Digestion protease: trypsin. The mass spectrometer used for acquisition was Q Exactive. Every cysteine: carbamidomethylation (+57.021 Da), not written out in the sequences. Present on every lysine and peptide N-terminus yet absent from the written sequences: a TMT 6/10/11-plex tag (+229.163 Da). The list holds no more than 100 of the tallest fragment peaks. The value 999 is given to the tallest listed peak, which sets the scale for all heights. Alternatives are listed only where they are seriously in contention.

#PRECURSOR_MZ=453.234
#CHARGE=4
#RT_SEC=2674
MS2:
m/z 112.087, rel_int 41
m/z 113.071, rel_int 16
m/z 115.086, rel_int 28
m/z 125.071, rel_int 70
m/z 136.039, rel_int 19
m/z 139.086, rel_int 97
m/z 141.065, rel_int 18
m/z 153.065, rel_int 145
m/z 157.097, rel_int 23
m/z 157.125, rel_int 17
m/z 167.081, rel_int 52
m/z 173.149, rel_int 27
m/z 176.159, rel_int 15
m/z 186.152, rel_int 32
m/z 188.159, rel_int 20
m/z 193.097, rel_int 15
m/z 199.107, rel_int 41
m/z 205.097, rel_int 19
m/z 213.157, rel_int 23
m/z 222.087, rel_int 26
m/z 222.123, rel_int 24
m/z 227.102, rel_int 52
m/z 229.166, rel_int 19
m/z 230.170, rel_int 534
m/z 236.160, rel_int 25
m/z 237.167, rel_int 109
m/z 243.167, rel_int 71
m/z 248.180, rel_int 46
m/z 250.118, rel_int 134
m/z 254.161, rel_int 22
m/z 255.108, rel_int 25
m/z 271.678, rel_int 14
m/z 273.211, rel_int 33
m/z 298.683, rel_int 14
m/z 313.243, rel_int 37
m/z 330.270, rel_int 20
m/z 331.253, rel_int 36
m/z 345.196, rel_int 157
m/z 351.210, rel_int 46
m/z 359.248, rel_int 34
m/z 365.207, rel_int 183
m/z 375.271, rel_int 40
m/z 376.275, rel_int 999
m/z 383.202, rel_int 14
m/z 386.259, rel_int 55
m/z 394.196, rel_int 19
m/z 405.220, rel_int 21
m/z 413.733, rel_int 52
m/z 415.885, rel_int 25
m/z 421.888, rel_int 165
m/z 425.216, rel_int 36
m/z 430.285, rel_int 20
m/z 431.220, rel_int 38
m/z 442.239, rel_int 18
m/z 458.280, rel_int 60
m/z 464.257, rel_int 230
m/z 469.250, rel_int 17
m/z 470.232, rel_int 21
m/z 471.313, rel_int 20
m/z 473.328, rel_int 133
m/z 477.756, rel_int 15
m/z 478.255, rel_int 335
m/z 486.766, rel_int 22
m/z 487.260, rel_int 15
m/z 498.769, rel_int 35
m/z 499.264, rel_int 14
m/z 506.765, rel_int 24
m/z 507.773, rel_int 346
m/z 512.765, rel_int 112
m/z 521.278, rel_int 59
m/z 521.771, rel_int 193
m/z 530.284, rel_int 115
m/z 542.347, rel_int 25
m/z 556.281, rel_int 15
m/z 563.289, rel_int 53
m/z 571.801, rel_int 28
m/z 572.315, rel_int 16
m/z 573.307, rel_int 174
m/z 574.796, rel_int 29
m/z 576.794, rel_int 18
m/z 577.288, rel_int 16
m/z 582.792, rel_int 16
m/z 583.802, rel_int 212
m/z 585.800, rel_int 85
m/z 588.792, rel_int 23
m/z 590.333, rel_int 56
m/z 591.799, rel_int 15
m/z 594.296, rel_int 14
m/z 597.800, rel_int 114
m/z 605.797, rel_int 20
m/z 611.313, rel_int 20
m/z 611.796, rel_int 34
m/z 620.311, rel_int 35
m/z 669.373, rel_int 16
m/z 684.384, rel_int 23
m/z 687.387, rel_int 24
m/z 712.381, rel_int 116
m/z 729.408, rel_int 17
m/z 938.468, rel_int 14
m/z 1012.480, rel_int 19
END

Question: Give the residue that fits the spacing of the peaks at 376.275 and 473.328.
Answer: The gap is 97.053, which matches proline (P), residue mass 97.053.

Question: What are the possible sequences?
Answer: DLDRPESQS[+79.9663]PK
Probability correct: 0.90
Also possible: DLDRPES[+79.9663]QSPK 0.05
Same sequence; the site is what is uncertain.

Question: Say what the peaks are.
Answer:
- 112.087: imm. R-NH3
- 199.107: internal-PE-CO
- 227.102: internal-PE
- 230.170: intact tag
- 237.167: y2^2+
- 254.161: internal-RP
- 271.678: y3-H3PO4^2+
- 345.196: b1
- 359.248: y1-NH3
- 365.207: b4^2+
- 376.275: y1
- 383.202: internal-RPE
- 405.220: b5-NH3^2+
- 413.733: b5^2+
- 430.285: a2
- 458.280: b2
- 469.250: b6-H2O^2+
- 470.232: internal-RPES
- 473.328: y2
- 478.255: b6^2+
- 512.765: b7-H2O^2+
- 521.771: b7^2+
- 542.347: y3-H3PO4
- 573.307: b3
- 576.794: b8-H2O^2+
- 577.288: b8-NH3^2+
- 585.800: b8^2+
- 620.311: b9-H3PO4^2+
- 712.381: b4-NH3
- 729.408: b4
- 938.468: b6-NH3